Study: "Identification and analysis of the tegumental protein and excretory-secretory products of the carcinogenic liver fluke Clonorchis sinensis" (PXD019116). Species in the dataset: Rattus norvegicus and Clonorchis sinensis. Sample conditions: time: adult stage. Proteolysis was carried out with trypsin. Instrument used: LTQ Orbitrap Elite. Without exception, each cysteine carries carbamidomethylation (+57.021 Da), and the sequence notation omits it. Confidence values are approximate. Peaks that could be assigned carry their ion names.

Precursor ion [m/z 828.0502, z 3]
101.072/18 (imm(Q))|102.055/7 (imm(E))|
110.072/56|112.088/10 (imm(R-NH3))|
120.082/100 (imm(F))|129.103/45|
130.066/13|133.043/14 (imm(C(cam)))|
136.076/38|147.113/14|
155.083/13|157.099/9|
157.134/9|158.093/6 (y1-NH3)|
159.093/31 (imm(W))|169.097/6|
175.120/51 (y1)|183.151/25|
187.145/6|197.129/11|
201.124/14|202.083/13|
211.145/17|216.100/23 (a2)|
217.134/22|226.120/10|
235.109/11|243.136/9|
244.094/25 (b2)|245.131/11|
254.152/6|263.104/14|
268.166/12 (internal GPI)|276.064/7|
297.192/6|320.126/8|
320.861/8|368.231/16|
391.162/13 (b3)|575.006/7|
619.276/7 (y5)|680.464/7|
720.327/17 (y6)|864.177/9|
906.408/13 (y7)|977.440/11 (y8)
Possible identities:
1. NEFQPFSGPICDLAWTSDNQR 0.90
Modified residues: only the fixed ones
Chemical formula: C108H156N30O36S
Calculated mass: 2481.1019 Da
Precursor mass error: +10.8 ppm
Matched intensity: 45%
Backbone bonds with an ion: 7 of 20
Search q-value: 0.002
Precursor neutral mass: 2481.129 Da
Residues the ladder does not order: N1-E2, Q4-L13, S17-Q20